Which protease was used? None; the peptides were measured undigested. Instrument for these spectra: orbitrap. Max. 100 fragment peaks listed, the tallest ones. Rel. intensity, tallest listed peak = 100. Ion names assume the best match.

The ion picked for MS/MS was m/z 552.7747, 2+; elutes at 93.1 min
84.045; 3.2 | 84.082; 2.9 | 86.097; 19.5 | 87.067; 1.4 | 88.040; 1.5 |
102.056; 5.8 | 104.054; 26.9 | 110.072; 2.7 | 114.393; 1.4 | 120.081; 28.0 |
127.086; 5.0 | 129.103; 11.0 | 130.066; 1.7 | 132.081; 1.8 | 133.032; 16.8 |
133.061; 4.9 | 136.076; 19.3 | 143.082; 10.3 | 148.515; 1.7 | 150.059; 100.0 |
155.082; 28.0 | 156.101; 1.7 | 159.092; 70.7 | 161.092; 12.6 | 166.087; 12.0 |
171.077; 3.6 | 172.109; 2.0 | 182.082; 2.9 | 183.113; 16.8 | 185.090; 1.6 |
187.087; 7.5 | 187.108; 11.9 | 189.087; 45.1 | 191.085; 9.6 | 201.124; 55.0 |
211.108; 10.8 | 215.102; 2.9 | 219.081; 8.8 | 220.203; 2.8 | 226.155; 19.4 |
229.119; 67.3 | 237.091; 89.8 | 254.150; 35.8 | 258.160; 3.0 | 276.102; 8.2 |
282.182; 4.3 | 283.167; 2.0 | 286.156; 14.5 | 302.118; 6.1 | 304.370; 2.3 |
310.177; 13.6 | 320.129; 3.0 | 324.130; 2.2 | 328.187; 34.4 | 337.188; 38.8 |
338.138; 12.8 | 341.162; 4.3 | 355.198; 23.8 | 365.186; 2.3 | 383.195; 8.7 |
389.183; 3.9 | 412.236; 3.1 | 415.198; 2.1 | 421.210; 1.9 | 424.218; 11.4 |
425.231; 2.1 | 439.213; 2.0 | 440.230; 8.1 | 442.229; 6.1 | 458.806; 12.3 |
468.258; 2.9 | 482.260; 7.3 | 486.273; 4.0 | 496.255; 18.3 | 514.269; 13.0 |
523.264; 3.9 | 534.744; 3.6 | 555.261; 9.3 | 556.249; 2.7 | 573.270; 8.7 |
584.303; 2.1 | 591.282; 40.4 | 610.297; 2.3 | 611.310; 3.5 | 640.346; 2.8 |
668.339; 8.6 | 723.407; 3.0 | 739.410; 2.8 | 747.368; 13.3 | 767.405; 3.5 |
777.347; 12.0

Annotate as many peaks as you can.
150.059 y1 +M; 237.091 y2 +S; 338.138 y3 +T; 591.282 y6 +PGV; 229.119 b2 +EV; 328.187 b3 +V; 514.269 b4 +W; 611.310 b5 +P; 668.339 b6 +G; 767.405 b7 +V; 219.081 y2-H2O; 320.129 y3-H2O; 573.270 y6-H2O; 211.108 b2-H2O; 310.177 b3-H2O; 496.255 b4-H2O; 102.056 a1; 201.124 a2; 486.273 a4; 640.346 a6; 739.410 a7; 127.086 int(PG-CO); 155.082 int(PG); 161.092 int(TS-CO); 171.077 int(TS-H2O); 189.087 int(TS); 254.150 int(PGV); 258.160 int(VW-CO); 286.156 int(VW); 341.162 int(WPG); 355.198 int(PGVT); 440.230 int(VWPG); 442.229 int(PGVTS); 84.045 imm(E-H2O); 104.054 imm(M); 159.092 imm(W)

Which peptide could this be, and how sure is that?
1) EVVWPGVTSM - firm

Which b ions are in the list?
b2, b3, b4, b5, b6 and b7.

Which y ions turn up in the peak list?
y1, y2, y3 and y6.